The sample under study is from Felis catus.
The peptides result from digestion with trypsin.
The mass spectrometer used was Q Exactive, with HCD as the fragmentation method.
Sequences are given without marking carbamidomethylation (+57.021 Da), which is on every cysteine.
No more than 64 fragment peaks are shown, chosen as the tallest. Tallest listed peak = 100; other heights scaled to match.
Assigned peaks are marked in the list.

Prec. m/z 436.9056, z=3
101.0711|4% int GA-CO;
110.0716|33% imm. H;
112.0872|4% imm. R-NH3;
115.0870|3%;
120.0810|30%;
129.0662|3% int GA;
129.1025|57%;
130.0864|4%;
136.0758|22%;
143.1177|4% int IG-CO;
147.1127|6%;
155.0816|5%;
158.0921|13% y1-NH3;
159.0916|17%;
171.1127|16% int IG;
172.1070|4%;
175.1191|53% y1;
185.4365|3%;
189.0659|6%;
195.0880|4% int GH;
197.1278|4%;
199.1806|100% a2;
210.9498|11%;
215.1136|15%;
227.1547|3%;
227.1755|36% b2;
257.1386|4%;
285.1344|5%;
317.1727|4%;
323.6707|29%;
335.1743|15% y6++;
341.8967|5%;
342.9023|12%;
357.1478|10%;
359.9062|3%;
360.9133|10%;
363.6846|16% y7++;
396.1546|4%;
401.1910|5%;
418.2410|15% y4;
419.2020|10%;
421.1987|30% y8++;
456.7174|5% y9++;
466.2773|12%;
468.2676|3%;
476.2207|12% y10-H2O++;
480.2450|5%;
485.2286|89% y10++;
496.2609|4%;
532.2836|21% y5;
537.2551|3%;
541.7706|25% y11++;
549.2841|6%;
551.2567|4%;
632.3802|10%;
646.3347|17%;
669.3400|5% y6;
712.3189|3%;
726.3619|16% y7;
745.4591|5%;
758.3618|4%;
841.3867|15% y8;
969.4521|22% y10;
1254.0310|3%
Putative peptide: LLIGADGHNSGVR
Reliability: secure, 99%
Modifications: none; Theoretical neutral mass: 1307.6946 Da; Matched intensity: 60%; Bond coverage: 9 of 12; Protein: Ubiquinone biosynthesis monooxygenase COQ6, mitochondrial (COQ6, A0ABI8A7X2); Location: 230-242; Organism: Felis catus; Precursor neutral mass: 1307.695 Da